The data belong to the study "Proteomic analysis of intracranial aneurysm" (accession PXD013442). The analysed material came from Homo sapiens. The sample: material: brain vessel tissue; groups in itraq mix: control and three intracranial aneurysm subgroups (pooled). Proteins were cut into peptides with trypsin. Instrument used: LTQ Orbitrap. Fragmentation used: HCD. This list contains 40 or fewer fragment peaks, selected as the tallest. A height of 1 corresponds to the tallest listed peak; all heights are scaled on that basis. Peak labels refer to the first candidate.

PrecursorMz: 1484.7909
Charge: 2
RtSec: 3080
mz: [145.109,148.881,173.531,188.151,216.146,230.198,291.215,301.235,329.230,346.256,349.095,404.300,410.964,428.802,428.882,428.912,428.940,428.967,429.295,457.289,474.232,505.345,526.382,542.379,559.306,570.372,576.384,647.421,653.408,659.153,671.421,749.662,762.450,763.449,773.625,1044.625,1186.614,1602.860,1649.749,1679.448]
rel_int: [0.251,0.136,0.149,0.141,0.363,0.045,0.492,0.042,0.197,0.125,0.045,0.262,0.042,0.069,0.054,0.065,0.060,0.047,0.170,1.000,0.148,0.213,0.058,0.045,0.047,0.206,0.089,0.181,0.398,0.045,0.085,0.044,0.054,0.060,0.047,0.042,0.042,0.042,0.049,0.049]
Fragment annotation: 291.22 y1 +K[iTRAQ4plex], 404.30 y2 +L, 505.35 y3 +T, 576.38 y4 +A, 647.42 y5 +A, 762.45 y6 +D, 216.15 b1 +[iTRAQ4plex]-A, 329.23 b2 +I, 457.29 b3 +Q, 570.37 b4 +L, 671.42 b5 +T, 653.41 b5-H2O, 188.15 a1, 301.24 a2, 429.30 a3, 542.38 a4, 145.11 whole tag
Possible peptides:
1) [iTRAQ4plex]-AIQLTYNPDESSK[iTRAQ4plex]PNM[Oxidation]IDAATLK[iTRAQ4plex] (confidence 99%)
Mods: an iTRAQ 4-plex tag on the N-terminus, an iTRAQ 4-plex tag on K13, oxidation on M16 and an iTRAQ 4-plex tag on K23 | Share of listed intensity explained: 74% | Source protein: Fibrinogen gamma chain (FGG, P02679) | Position in protein: 89-111 | Neutral mass: 2967.567 Da | Residues the ladder does not order: Y6-I17